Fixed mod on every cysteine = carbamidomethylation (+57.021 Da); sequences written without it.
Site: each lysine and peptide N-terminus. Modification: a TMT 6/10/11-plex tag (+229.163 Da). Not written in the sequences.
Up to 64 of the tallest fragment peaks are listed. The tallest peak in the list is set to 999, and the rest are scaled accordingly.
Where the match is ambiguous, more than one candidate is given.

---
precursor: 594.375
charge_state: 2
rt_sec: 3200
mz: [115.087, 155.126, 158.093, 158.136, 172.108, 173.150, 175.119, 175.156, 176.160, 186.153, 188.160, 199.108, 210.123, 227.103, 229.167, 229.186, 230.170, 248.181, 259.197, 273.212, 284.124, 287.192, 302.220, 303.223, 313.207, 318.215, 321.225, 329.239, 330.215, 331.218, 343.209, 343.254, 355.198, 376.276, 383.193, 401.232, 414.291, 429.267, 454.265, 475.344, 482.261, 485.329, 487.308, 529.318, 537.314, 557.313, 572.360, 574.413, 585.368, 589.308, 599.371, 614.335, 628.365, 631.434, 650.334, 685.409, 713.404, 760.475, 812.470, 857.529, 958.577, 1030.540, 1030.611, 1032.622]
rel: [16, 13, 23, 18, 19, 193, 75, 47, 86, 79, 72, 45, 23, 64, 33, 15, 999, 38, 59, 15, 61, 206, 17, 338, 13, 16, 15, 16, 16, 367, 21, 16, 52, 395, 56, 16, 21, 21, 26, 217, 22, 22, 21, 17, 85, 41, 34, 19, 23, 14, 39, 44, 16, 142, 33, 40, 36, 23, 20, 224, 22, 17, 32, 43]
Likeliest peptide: TPEGVVK
Est. probability: 99%
Modifications: only the fixed ones | Formula: C48[13C]8H96N10[15N]2O15 | Cleavages seen: 6 of 6 | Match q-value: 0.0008
Ion assignments:
- intact tag, 230.170
- internal PEG, 284.124
- a1, 303.223
- b1, 331.218
- y1, 376.276
- internal PEGV, 383.193
- y6 2+, 429.267
- y2, 475.344
- internal PEGVV, 482.261
- a3, 529.318
- b3, 557.313
- y3, 574.413
- p-H2O 2+, 585.368
- b4, 614.335
- y4, 631.434
- a5, 685.409
- b5, 713.404
- y5, 760.475
- b6, 812.470
- y6, 857.529

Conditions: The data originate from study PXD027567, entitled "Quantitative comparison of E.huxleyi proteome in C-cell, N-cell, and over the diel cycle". Sampled organism(s): Emiliania huxleyi. enzyme=trypsin. Setup: Q Exactive HF, HCD.